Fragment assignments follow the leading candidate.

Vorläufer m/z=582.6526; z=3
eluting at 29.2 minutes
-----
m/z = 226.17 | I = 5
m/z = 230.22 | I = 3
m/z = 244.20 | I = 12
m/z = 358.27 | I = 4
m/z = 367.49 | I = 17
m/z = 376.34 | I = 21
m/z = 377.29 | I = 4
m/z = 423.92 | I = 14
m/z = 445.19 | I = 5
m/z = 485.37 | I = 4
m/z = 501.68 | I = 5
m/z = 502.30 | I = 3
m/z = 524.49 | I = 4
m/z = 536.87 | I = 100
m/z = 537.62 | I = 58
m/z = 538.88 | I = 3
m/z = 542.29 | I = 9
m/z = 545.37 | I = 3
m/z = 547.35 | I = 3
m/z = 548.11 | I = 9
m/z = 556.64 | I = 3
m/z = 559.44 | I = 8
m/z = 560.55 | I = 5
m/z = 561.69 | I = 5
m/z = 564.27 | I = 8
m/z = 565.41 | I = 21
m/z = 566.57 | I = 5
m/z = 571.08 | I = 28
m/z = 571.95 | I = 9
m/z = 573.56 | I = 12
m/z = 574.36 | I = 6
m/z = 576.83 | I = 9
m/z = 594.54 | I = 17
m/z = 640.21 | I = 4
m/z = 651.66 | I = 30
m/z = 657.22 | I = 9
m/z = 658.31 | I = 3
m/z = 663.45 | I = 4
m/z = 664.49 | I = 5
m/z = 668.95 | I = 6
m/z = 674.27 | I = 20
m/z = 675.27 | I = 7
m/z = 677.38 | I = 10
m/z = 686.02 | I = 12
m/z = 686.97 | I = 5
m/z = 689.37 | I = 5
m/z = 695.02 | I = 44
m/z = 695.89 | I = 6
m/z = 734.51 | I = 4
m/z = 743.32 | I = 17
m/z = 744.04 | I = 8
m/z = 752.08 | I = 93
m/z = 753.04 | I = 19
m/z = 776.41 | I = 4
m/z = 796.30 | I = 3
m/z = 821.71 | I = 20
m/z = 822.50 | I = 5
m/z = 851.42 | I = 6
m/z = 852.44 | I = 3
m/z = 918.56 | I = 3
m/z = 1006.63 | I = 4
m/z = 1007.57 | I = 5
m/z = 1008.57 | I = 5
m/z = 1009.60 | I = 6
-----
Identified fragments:
376.34  y1 +K(tmt)
367.49  y2²⁺ +K(tmt)
423.92  y3²⁺ +L
536.87  y5²⁺ +PE
594.54  y6²⁺ +D
651.66  y7²⁺ +N
695.02  y8²⁺ +S
752.08  y9²⁺ +N
244.20  b2 +NE
445.19  b4 +NS
559.44  b5 +N
674.27  b6 +D
226.17  b2-H2O
686.02  b10²⁺ or y8-H2O²⁺
576.83  p-H2O³⁺
675.27  b6 isotope
First choice: NENSNDPELK(tmt)K(tmt)
Confidence: 0.99
Formula: C68[13C]8H126N18[15N]2O26
Theoretical neutral mass: 1744.9361 Da
Matched intensity: 52%
From protein: DnaJ homolog subfamily C member 10 (DNAJC10, Q8IXB1)
Species: Homo sapiens
Order not shown by the fragments: N1-E2, P7-E8

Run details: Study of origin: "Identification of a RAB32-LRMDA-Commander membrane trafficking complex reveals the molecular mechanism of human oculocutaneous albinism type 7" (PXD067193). Species sampled: Homo sapiens. GFP-trap pulldowns from stably transduced cells; on-bead reduction, alkylation, trypsin digestion; TMT 10plex/TMTpro16 labelling, pooling, high-pH RP fractionation; nano-LC Orbitrap Fusion SPS-MS3 data-dependent acquisition; Proteome Discoverer quantification. Sample conditions: material: GFP-trap pulldown from cultured cells; treatment: GFP-trap pull-down; method: TMT 10plex, high-pH fractionated, SPS-MS3, Proteome Discoverer result file. Digestion: trypsin. Fragmentation technique: CID. The fragment scans are low resolution (about ±0.5 m/z).